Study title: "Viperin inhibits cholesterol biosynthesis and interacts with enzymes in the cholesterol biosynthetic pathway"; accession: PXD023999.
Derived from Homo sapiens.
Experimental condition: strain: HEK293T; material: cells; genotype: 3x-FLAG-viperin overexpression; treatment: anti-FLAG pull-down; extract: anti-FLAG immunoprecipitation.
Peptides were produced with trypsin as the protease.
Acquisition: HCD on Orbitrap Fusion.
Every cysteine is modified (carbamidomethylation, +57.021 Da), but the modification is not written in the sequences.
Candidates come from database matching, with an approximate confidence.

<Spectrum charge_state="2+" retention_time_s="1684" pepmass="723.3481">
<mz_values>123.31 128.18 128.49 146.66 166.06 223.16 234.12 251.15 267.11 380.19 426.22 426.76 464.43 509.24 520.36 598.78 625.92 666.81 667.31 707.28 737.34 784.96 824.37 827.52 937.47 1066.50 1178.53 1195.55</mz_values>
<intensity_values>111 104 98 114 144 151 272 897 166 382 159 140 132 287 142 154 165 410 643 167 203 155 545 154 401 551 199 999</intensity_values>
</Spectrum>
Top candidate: LHEELSSSHHNR
Posterior probability: 99%
Also possible: none
Mods: none
Theoretical neutral mass: 1444.6807 Da
Matched intensity: 74%
Backbone bonds with an ion: 7 of 11
Taxon: Homo sapiens
Assignments:
- 223.16: a2
- 251.15: b2
- 267.11: internal-HE
- 380.19: b3
- 426.22: y3
- 509.24: b4
- 666.81: y11^2+
- 667.31: y11^2+ iso1
- 737.34: y6
- 824.37: y7
- 937.47: y8
- 1066.50: y9
- 1178.53: y10-NH3
- 1195.55: y10